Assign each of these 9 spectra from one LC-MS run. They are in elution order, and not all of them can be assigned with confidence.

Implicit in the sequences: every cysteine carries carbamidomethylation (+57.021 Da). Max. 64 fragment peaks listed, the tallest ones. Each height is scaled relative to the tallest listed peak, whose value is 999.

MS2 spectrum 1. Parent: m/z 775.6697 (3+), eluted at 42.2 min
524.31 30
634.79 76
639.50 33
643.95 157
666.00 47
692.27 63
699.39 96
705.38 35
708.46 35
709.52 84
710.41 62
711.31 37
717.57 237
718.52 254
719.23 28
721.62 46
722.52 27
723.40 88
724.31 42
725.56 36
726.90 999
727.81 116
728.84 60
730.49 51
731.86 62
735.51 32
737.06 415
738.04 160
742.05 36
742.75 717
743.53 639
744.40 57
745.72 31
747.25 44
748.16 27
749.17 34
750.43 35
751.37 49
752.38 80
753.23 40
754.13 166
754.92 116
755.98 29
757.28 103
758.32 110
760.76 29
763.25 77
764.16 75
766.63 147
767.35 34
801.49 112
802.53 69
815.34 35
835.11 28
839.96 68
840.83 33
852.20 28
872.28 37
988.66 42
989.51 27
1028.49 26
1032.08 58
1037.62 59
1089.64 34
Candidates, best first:
1. HLTQQDTRPAEQS[Phospho]LDM[Oxidation]DDK as its M+1 isotope: doubtful, 30%
2. HLTQQDT[Phospho]RPAEQSLDM[Oxidation]DDK as its M+1 isotope: doubtful, 15%
The site of the modification is ambiguous.
Ion assignments (first sequence): 723.40 (b6) | 724.31 (b6 iso1) | 726.90 (b18^3) | 742.75 (prec-H3PO4^3) | 801.49 (y13^2)

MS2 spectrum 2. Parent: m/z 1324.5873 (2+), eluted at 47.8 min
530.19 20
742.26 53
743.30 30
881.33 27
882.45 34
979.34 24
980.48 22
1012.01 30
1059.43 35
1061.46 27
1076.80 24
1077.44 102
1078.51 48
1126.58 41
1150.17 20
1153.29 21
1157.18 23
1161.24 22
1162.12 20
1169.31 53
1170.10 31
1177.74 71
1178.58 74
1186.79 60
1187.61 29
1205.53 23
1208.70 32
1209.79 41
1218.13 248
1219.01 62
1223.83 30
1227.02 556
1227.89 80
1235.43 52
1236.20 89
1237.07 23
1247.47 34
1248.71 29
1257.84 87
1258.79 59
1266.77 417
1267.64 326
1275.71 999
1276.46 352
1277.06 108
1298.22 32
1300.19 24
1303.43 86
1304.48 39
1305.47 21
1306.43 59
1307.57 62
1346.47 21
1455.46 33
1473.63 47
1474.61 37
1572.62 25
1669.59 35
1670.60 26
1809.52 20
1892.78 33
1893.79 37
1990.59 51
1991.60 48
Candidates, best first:
1. DIATEKPGS[Phospho]PVKST[Phospho]PAS[Phospho]PVQSPSK: doubtful, 25%
2. DIATEKPGS[Phospho]PVKS[Phospho]TPAS[Phospho]PVQSPSK: doubtful, 20%
3. DIATEKPGS[Phospho]PVKST[Phospho]PASPVQS[Phospho]PSK: doubtful, 15%
4. DIATEKPGS[Phospho]PVKS[Phospho]TPASPVQS[Phospho]PSK: doubtful, 10%
The site of the modification is ambiguous.
Ion assignments (first sequence): 530.19 (b5) | 742.26 (y7) | 743.30 (y7 iso1) | 881.33 (b9-H3PO4) | 882.45 (y9-H3PO4) | 1077.44 (y10 or b11-H3PO4) | 1205.53 (b12-H3PO4) | 1218.13 (y23-H3PO4^2) | 1247.47 (y12-H3PO4) | 1257.84 (y23-H2O^2) | 1266.77 (y23^2) | 1275.71 (prec-H3PO4^2) | 1303.43 (b12) | 1304.48 (b12 iso1) | 1455.46 (y13-H2O) | 1572.62 (y14) | 1669.59 (y15) | 1670.60 (y15 iso1) | 1892.78 (y18-H3PO4) | 1990.59 (y18) | 1991.60 (y18 iso1)

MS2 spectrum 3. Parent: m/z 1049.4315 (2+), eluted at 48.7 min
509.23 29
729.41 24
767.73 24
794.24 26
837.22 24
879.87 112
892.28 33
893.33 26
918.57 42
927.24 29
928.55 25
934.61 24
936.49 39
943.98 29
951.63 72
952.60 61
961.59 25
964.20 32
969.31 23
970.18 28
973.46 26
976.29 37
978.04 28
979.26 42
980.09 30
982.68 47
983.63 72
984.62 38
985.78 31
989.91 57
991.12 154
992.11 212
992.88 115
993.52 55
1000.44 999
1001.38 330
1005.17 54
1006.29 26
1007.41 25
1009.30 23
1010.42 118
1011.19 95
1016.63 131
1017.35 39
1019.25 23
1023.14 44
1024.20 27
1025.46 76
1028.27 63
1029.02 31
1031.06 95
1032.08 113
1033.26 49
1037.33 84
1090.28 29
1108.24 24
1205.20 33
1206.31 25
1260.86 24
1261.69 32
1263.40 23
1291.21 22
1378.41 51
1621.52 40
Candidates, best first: unidentified

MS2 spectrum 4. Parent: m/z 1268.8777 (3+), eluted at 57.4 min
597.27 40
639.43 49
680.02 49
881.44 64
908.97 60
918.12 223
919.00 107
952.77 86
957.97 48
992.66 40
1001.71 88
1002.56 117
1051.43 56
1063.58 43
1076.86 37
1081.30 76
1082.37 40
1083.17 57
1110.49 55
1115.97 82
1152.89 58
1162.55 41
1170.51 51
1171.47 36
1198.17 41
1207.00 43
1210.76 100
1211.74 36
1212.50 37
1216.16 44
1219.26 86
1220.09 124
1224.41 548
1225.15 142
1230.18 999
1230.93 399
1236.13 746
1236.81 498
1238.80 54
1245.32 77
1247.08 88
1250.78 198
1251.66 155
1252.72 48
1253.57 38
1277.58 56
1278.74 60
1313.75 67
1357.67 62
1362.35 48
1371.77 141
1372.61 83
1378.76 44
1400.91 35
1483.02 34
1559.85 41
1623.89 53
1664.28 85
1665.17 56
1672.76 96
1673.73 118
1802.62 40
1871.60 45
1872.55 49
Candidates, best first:
1. ETTQPETCDGHGCETVS[Phospho]PSNSATPVSLGVQSPEHK as its M+1 isotope: leaning, 65%
2. ETTQPETCDGHGCETVSPS[Phospho]NSATPVSLGVQSPEHK as its M+1 isotope: doubtful, 10%
3. ETTQPETCDGHGCETVSPSNS[Phospho]ATPVSLGVQSPEHK as its M+1 isotope: doubtful, 10%
The site of the modification is ambiguous.
Ion assignments (first sequence): 597.27 (y5) | 639.43 (y12^2) | 881.44 (y8) | 918.12 (y18^2) | 952.77 (y19-H3PO4^2) | 1001.71 (y19^2) | 1063.58 (y10-H2O) | 1115.97 (y31^3) | 1162.55 (y11-H2O) | 1220.09 (b34^3 or y34-NH3^3) | 1236.13 (prec-H3PO4^3) | 1277.58 (y12) | 1371.77 (y26^2) | 1378.76 (y13) | 1559.85 (y29^2) | 1623.89 (y31-H3PO4^2) | 1672.76 (y31^2) | 1802.62 (b16) | 1871.60 (b17-H3PO4) | 1872.55 (b17-H3PO4 iso1)

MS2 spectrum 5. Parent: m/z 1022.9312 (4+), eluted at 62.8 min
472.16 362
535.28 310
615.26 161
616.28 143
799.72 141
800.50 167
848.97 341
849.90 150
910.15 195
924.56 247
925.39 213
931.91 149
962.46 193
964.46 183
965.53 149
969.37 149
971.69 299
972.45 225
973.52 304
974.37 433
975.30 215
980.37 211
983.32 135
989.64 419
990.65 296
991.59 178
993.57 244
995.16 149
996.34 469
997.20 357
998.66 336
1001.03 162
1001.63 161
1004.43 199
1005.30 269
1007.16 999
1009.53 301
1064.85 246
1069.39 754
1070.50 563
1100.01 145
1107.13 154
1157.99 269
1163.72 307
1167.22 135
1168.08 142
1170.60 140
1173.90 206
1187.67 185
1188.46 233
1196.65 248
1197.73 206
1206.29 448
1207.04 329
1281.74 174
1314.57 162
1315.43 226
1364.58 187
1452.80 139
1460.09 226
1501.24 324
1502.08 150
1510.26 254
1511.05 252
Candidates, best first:
1. ETEVSKGSAES[Phospho]PDEGITTTEGEGECEQTPEELEPVEK as its M+1 isotope: tentative, 40%
2. ETEVS[Phospho]KGSAESPDEGITTTEGEGECEQTPEELEPVEK as its M+1 isotope: doubtful, 20%
3. ETEVSKGS[Phospho]AESPDEGITTTEGEGECEQTPEELEPVEK as its M+1 isotope: doubtful, 15%
4. ET[Phospho]EVSKGSAESPDEGITTTEGEGECEQTPEELEPVEK as its M+1 isotope: doubtful, 10%
The site of the modification is ambiguous.
Ion assignments (first sequence): 472.16 (y4) | 535.28 (y9^2) | 848.97 (b16^2) | 998.66 (prec-H3PO4^4) | 1064.85 (b20^2) | 1069.39 (y9) | 1070.50 (y9 iso1) | 1157.99 (b22^2) | 1170.60 (y10) | 1196.65 (y21^2) | 1281.74 (y23^2) | 1501.24 (b28-H2O^2) | 1510.26 (b28^2)

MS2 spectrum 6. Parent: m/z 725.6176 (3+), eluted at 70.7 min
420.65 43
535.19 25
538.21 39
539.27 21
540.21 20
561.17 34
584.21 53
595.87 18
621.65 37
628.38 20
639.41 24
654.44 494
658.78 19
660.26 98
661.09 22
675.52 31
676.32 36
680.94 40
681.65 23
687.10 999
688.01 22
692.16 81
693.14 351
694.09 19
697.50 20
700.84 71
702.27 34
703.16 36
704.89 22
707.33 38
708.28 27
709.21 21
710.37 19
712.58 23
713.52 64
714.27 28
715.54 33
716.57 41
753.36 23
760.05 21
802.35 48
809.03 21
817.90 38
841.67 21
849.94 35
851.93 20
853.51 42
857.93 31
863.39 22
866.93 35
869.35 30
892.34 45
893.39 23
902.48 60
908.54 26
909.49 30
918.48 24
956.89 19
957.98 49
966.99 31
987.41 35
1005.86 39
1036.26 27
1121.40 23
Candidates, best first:
1. ELEAERS[Phospho]LMS[Phospho]S[Phospho]PEDLTK: leaning, 75%
2. ELEAERS[Phospho]LMSS[Phospho]PEDLT[Phospho]K: doubtful, 10%
3. ELEAERS[Phospho]LMS[Phospho]SPEDLT[Phospho]K: doubtful, 5%
The site of the modification is ambiguous.
Ion assignments (first sequence): 584.21 (y9^2) | 693.14 (prec-H3PO4^3) | 702.27 (y6) | 869.35 (y7) | 1036.26 (y8)

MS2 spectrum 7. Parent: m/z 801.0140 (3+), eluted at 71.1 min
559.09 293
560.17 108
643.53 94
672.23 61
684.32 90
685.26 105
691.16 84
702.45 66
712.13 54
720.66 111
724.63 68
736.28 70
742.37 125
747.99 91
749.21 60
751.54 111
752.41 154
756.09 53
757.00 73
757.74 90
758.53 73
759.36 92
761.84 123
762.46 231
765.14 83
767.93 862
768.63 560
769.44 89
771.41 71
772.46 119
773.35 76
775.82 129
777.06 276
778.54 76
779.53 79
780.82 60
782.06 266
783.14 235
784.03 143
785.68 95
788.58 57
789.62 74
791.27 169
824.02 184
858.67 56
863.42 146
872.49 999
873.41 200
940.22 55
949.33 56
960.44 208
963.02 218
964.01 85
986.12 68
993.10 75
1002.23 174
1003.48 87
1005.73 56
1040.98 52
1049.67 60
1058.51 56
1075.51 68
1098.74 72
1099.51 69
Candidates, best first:
1. SYPQT[Phospho]PPPS[Phospho]PSVDEPNMLVGK as its M+1 isotope: doubtful, 35%
2. S[Phospho]YPQTPPPS[Phospho]PSVDEPNMLVGK as its M+1 isotope: doubtful, 15%
3. SYPQT[Phospho]PPPSPS[Phospho]VDEPNMLVGK as its M+1 isotope: doubtful, 5%
The site of the modification is ambiguous.
Ion assignments (first sequence): 643.53 (y12^2) | 736.28 (b6-H2O) | 767.93 (prec-H3PO4^3) | 775.82 (y14^2) | 824.02 (y15^2) | 872.49 (y16^2) | 963.02 (y17^2) | 1075.51 (y19^2)

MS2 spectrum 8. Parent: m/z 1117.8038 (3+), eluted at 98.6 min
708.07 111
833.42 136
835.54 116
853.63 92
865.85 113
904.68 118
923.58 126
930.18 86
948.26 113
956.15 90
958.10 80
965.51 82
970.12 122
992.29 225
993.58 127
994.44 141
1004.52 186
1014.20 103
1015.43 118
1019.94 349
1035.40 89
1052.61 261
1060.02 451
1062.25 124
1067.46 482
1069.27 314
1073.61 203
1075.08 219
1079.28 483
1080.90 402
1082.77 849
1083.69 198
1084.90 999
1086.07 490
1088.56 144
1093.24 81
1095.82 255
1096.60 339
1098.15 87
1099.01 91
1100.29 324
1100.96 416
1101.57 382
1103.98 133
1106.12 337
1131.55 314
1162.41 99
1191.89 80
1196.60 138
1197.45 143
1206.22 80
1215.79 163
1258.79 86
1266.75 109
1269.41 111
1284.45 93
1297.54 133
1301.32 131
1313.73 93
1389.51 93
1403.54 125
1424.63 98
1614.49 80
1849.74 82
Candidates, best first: unidentified

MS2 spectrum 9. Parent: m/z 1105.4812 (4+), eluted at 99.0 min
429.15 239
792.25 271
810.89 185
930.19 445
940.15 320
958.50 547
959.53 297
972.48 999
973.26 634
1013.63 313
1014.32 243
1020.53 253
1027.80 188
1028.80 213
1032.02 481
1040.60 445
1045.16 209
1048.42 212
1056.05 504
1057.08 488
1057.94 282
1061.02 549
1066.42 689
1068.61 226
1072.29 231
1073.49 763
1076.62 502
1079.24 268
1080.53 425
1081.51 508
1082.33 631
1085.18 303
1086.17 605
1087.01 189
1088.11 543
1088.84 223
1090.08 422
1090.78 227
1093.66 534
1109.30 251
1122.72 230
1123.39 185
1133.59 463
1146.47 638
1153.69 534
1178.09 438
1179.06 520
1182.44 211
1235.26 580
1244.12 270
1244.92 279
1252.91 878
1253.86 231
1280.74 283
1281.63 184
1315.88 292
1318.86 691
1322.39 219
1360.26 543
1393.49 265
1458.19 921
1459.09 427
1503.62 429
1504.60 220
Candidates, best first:
1. TSEFPTPLFSGPLEPVACGSVISEGS[Phospho]PLTEQEESS[Phospho]PSHDR as its M+1 isotope: tentative, 40%
2. TSEFPTPLFSGPLEPVACGSVISEGS[Phospho]PLTEQEES[Phospho]SPSHDR as its M+1 isotope: doubtful, 10%
3. TSEFPTPLFSGPLEPVACGSVISEGS[Phospho]PLTEQEESSPS[Phospho]HDR as its M+1 isotope: doubtful, 10%
4. TSEFPTPLFSGPLEPVACGSVISEGSPLTEQEESS[Phospho]PS[Phospho]HDR as its M+1 isotope: doubtful, 5%
The site of the modification is ambiguous.
Ion assignments (first sequence): 958.50 (y16^2) | 972.48 (y26^3) | 1020.53 (b9) | 1066.42 (y18^2) | 1123.39 (y9) | 1133.59 (y31^3) | 1244.92 (y22^2) | 1252.91 (y34^3) | 1280.74 (b25^2) | 1318.86 (y36^3) | 1360.26 (y24^2) | 1458.19 (y26^2) | 1503.62 (b14) | 1504.60 (b14 iso1)

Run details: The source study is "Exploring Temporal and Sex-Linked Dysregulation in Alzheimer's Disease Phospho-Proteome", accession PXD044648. Sample origin: Mus musculus. Recorded for this sample: material: hippocampus; time: 9 months of age; extract: TiO2-enriched phosphopeptides. Proteins were cut into peptides with trypsin. Instrument: LTQ Orbitrap Elite (fragmentation by CID). Fragments were measured at unit resolution, so match them within 0.5 m/z.